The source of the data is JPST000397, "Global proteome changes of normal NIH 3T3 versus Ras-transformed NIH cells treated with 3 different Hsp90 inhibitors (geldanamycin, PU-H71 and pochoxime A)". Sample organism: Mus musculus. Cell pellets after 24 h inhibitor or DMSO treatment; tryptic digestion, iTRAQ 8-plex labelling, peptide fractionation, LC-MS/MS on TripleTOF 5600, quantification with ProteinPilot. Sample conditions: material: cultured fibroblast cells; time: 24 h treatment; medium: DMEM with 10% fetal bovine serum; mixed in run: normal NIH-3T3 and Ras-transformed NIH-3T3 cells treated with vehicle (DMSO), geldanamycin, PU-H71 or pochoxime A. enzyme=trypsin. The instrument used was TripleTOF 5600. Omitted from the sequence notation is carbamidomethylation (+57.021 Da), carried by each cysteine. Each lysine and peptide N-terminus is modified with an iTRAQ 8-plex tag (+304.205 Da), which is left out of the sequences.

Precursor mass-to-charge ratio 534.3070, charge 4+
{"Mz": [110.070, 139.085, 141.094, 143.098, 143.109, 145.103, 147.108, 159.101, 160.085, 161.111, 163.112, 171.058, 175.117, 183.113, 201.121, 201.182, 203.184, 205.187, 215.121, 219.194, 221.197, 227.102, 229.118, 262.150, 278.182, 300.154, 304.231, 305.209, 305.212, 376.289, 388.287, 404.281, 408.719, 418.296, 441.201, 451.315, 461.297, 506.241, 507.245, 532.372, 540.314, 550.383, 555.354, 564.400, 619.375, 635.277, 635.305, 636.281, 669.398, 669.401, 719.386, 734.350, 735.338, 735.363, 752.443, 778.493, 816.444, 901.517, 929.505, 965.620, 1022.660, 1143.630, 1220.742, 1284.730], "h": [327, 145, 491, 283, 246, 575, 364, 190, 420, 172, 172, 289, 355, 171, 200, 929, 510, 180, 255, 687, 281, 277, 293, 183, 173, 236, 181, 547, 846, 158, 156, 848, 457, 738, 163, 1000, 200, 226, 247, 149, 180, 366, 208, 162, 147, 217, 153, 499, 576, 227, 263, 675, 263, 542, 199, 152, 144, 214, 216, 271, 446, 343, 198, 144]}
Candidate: LHNM(+15.99)IVDLDNVVK (almost certain)
Mass error: -4.1 ppm
Bonds covered: 8 of 12
Source protein: MICOS complex subunit Mic60 (Immt, Q8CAQ8)
Protein positions: 330-342
Order not shown by the fragments: V6-D7, L8-V11
Identified fragments:
ion	m/z
y1	451.315
y2	550.383
b1	418.296
b2	555.354
b2^2	278.182
b3	669.398
b4	816.444
b4^2	408.719
b5	929.505
b7	1143.630
y2-H2O	532.372
a5	901.517
immonium H	110.070
cleaved tag	305.212